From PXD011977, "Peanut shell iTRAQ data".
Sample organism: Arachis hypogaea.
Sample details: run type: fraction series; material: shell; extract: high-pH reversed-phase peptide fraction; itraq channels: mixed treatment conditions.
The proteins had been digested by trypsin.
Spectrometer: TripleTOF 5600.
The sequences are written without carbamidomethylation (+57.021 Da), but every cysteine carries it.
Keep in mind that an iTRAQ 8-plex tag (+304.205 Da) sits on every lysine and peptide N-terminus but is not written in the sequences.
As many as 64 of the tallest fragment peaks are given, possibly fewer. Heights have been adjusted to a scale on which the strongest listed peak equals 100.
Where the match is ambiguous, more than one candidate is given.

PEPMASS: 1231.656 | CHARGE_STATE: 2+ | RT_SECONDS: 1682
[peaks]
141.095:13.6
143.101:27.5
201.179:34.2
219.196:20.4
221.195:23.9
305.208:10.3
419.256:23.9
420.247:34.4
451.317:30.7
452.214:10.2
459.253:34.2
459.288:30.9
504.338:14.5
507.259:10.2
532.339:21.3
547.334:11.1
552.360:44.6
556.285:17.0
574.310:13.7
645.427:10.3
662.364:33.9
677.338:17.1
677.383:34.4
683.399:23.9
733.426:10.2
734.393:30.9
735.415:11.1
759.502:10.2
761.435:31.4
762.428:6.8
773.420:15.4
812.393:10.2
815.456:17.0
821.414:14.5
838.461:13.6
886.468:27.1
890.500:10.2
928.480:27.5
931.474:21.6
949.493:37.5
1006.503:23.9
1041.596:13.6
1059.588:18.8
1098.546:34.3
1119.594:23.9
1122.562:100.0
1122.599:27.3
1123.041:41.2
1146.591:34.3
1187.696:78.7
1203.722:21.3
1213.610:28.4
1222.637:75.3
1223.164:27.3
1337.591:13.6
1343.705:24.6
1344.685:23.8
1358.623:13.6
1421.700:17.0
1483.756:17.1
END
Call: DSGIGSQGITNSINMMTK (99%)
Modifications: only the fixed ones | Chemical formula: C88[13C]14H176N28[15N]2O35S2 | Bond coverage: 11 of 17 | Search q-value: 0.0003 | Precursor neutral mass: 2461.297 Da
Annotation: 305.208 = whole tag, 420.247 = b1+, 451.317 = y1+, 552.360 = y2+, 677.383 = b4+, 683.399 = y3+, 734.393 = b5+, 928.480 = y5+, 931.474 = b7-H2O+, 949.493 = b7+, 1006.503 = b8+, 1119.594 = b9+, 1222.637 = p-H2O++, 1343.705 = y9+, 1421.700 = b12+